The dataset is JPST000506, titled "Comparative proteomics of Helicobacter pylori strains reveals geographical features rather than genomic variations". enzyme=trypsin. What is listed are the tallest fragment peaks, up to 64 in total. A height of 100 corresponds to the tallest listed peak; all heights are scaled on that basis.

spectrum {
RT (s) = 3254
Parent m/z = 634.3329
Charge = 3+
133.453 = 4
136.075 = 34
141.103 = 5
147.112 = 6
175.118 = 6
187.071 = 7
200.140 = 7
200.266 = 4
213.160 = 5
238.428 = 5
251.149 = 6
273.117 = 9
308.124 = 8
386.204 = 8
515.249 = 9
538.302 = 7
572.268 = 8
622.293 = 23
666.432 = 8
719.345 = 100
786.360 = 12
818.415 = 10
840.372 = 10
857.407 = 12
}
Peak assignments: 175.118 y1, 622.293 y6, 719.345 y7, 818.415 y8, 273.117 b2, 386.204 b3, 515.249 b4, 572.268 b5, 786.360 b7, 857.407 b8, 840.372 b8-NH3, 187.071 internal-EG, 213.160 internal-LV
Peptide candidates: {"[Carbamidomethyl]-TNLEGVDAILVPGGFGER": 0.70, "none of these": 0.30}
Neutral mass: 1899.977 Da